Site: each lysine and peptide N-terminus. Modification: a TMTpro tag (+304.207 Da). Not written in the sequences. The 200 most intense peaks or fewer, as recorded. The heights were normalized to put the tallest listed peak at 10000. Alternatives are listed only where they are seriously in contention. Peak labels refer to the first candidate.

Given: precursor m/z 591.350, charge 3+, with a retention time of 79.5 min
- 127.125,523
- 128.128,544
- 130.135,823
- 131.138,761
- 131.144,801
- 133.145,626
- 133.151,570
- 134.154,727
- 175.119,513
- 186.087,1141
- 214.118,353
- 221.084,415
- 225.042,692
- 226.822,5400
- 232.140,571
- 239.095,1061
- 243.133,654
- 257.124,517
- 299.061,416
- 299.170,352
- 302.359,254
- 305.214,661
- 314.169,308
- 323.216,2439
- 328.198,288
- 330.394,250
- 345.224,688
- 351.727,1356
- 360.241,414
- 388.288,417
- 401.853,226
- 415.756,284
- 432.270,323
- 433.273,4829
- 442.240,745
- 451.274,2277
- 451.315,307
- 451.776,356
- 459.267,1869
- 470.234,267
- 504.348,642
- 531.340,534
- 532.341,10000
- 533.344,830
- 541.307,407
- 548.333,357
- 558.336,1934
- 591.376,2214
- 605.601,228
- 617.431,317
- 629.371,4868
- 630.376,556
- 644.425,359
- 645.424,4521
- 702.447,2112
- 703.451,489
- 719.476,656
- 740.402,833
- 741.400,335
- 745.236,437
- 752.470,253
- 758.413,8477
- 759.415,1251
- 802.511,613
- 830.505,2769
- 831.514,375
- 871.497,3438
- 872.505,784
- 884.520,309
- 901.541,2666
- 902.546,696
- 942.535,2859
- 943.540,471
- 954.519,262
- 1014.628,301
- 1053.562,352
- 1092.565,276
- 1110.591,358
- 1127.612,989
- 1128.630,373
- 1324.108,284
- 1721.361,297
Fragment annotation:
175.119 y1 +R
232.140 y2 +G
345.224 y3 +L
459.267 y4 +N
558.336 y5 +V
629.371 y6 +A
758.413 y7 +E
871.497 y8 +I
942.535 y9 +A
1127.612 y11 +GQ
433.273 b1 +Q
532.341 b2 +V
645.424 b3 +L
702.447 b4 +G
830.505 b5 +Q
901.541 b6 +A
1014.628 b7 +I
328.198 y3-NH3
442.240 y4-NH3
541.307 y5-NH3
740.402 y7-H2O
1053.562 y10-NH3
1110.591 y11-NH3
884.520 b6-NH3
504.348 a2
617.431 a3
802.511 a5
186.087 internal GQ
214.118 internal VN
243.133 internal IE
257.124 internal GQA
299.170 internal LGQ
314.169 internal AIE
305.214 whole tag
127.125 reporter
128.128 reporter
130.135 reporter
131.138 reporter
131.144 reporter
133.145 reporter
133.151 reporter
134.154 reporter
533.344 b2 iso1
630.376 y6 iso1
703.451 b4 iso1
741.400 y7-H2O iso1
759.415 y7 iso1
831.514 b5 iso1
872.505 y8 iso1
902.546 b6 iso1
943.540 y9 iso1
Best match: QVLGQAIEAVNLGR
Confidence in the match: firm
Monoisotopic mass: 1771.0277 Da | Cleavages seen: 13 of 13 | Observed mass: 1771.028 Da | Order not fixed by the main ion series: none

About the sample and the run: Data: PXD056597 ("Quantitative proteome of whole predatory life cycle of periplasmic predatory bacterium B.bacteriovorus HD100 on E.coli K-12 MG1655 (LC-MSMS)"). The specimen is from Bdellovibrio bacteriovorus HD100. Experimental condition: strain: HD100 and K-12 MG1655; material: cell pellet; genotype: wild type; medium: Ca/HEPES buffer. The digestion used trypsin. Measurements were performed with Orbitrap Fusion Lumos as the instrument.